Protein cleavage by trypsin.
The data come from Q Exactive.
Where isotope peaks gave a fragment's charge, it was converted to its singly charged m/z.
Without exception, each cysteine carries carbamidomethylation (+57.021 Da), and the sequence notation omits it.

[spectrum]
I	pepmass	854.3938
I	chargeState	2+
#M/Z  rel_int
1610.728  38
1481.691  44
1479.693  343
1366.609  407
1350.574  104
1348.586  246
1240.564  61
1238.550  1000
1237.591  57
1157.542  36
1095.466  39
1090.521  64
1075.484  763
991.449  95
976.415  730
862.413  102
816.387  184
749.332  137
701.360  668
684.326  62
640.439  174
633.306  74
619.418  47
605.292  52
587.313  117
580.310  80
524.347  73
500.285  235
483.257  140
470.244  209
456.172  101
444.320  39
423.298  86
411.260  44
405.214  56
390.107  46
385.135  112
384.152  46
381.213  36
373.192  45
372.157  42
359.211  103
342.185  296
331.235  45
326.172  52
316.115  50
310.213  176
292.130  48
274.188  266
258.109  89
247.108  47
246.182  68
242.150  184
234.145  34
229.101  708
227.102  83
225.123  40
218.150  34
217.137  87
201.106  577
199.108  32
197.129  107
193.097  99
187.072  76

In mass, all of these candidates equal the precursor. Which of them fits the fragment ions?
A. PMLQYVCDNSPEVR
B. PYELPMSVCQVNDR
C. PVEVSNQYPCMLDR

Option A. The number of matched b and y ions is 15 for A, 1 for B and 3 for C.

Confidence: 99%
Ion assignments: 199.108 int PE-CO; 201.106 a(2); 227.102 int PE; 229.101 b(2); 242.150 int LQ; 274.188 y(2); 292.130 int QY; 326.172 int PEV; 342.185 b(3); 373.192 int MLQ; 390.107 int CDN; 405.214 int LQY; 470.244 b(4); 483.257 y(4)-NH3; 500.285 y(4); 587.313 y(5); 633.306 b(5); 684.326 y(6)-NH3; 701.360 y(6); 816.387 y(7); 976.415 y(8); 1075.484 y(9); 1238.550 y(10); 1348.586 y(11)-H2O; 1366.609 y(11); 1479.693 y(12); 1610.728 y(13)